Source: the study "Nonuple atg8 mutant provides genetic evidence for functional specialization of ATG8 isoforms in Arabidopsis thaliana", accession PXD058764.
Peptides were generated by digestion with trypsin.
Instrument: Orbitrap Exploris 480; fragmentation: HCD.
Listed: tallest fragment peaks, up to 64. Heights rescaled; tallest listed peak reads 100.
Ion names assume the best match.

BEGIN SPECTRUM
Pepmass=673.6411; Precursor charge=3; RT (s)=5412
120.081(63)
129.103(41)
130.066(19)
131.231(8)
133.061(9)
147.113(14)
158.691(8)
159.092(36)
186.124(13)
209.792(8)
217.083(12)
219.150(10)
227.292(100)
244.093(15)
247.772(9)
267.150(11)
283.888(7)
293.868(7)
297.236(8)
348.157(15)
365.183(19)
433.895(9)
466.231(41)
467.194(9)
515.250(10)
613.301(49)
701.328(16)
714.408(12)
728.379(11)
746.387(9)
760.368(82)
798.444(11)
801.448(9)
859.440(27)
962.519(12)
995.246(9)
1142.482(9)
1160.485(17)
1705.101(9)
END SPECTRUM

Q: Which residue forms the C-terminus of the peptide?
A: K, lysine.

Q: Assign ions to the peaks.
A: 147.113 [y1], 365.183 [y2], 466.231 [y3], 613.301 [y4], 760.368 [y5], 859.440 [y6], 186.124 [b2], 515.250 [b5], 701.328 [b6], 1160.485 [b10], 129.103 [y1-H2O], 348.157 [y2-NH3], 1142.482 [b10-H2O], 217.083 [int TD], 244.093 [int DQ], 467.194 [int FTW[Dioxidation]], 120.081 [immonium F], 159.092 [immonium W]

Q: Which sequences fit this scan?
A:
1. GKEEAWTDDQVFFTW[Dioxidation]K	90%